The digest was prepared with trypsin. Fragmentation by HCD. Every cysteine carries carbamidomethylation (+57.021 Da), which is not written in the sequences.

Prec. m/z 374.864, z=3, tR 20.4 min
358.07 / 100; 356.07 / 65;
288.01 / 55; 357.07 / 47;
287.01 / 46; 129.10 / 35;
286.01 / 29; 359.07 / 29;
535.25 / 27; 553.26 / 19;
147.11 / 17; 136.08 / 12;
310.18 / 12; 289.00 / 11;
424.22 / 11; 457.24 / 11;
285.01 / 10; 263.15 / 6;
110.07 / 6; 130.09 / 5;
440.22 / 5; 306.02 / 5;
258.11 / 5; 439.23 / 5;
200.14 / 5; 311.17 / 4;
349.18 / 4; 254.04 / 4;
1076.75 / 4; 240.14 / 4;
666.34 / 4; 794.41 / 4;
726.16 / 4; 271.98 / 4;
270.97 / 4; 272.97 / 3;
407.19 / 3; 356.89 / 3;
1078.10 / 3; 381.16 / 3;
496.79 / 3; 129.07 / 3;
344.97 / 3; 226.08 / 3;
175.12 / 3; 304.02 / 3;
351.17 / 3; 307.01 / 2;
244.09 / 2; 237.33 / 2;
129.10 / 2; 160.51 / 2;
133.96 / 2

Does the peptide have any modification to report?
Nope.

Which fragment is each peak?
  129.10 y1-H2O
  130.09 y1-NH3
  136.08 Y immonium
  147.11 y1
  200.14 b2
  310.18 y2
  311.17 b3-H2O
  407.19 y3-NH3
  424.22 y3
  439.23 b4-H2O
  440.22 b4-NH3
  457.24 b4
  535.25 y4-H2O
  553.26 y4
  666.34 y5
  794.41 y6

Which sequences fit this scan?
AKEQIENYK
Conf.: 0.99

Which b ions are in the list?
b2 and b4.

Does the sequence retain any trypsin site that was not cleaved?
Missed sites: 1, after K2.